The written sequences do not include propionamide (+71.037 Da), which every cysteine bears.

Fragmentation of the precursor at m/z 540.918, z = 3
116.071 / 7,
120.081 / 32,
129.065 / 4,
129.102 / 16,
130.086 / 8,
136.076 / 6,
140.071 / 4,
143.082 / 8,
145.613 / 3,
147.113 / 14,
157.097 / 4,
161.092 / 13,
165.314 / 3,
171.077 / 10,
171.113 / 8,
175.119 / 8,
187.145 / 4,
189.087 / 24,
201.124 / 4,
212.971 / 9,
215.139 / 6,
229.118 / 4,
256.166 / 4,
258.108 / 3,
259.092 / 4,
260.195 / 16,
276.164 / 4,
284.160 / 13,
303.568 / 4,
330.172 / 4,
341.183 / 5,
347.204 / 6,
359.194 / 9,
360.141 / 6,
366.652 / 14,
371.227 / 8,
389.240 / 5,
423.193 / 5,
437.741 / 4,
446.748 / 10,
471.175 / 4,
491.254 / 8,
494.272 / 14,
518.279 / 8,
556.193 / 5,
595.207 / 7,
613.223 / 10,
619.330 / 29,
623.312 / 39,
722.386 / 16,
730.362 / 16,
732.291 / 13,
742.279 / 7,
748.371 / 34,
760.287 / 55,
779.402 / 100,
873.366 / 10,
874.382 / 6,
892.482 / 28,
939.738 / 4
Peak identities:
- y1 +K, 147.113
- y2 +L, 260.195
- y3 +E, 389.240
- y4 +E, 518.279
- y5 +T, 619.330
- y6 +E, 748.371
- b5, 556.193
- b6 +G, 613.223
- b7 +F, 760.287
- b8 +I, 873.366
- y1-H2O, 129.102
- y1-NH3, 130.086
- y3-H2O, 371.227
- y6-H2O, 730.362
- b6-H2O, 595.207
- b7-H2O, 742.279
- a2, 189.087
- a7, 732.291
- int ETE, 360.141
- imm. F, 120.081
Sequences that fit:
1. DTDHSGFIETEELK	0.99
PTMs: none
Chemical formula: C69H105N17O28
Explained intensity: 44%
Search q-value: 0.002
Organism: Bos taurus
Observed mass: 1619.732 Da

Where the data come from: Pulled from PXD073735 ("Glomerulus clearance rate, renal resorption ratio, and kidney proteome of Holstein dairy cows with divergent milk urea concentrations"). The sample comes from Bos taurus. The sample: strain: German Holstein; material: kidney cortex and medulla; medium: total mixed ration, 15% crude protein. The digestion used trypsin. The mass spectrometer used for acquisition was Q Exactive HF.